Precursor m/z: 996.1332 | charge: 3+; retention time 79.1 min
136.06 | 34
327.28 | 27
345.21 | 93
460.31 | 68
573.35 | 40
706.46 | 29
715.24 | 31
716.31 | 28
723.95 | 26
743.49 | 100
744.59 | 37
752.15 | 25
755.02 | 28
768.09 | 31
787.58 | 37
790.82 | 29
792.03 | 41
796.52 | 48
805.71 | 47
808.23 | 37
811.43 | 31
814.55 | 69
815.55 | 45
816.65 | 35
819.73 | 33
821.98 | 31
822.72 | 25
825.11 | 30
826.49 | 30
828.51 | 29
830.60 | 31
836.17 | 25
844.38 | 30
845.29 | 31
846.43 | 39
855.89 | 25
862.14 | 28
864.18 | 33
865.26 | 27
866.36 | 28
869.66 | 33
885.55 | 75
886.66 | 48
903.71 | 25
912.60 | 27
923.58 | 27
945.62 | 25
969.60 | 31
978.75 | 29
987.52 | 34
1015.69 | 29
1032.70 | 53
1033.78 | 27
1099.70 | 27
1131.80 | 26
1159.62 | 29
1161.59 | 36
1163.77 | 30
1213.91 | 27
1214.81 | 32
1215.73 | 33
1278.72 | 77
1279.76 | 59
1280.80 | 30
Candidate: EADPTKGFNAQTGEYVDMM(ox)AAGIIDPTK (0.85); alternatively EADPTKGFNAQTGEYVDM(ox)MAAGIIDPTK (0.15)
Mods: oxidation on M19
Formula: C128H200N32O46S2
Calculated monoisotopic mass: 2985.3736 Da
Backbone bonds with an ion: 16 of 27
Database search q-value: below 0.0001
Neutral mass: 2985.378 Da
Residues whose order the peaks leave open: E1-T5, K6-F8, N9-A10, G13-E14, G22-I23, P26-K28
Marked peaks (top candidate): Y immonium at 136.06 | y3-H2O at 327.28 | y3 at 345.21 | y4 at 460.31 | y5 at 573.35 | b14++ at 723.95 | y7 at 743.49 | y7 13C at 744.59 | b15-H2O++ or y8-H2O at 796.52 | b15++ at 805.71 | y8 at 814.55 | y8 13C at 815.55 | y23+++ at 825.11 | y15-H2O++ at 826.49 | b8-H2O at 828.51 | b8 at 846.43 | y16++ at 864.18 | y9 at 885.55 | y9 13C at 886.66 | b17-H2O++ at 903.71 | b17++ at 912.60 | y18++ at 978.75 | y10 at 1032.70 | y10 13C at 1033.78 | b11 at 1159.62 | y11 at 1163.77 | y12 at 1278.72 | y12 13C at 1279.76

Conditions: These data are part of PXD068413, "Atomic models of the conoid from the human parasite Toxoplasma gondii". Source organism: Toxoplasma gondii. Digest: trypsin. The spectra were recorded on Orbitrap Eclipse. The fragment scans are low resolution (about ±0.5 m/z).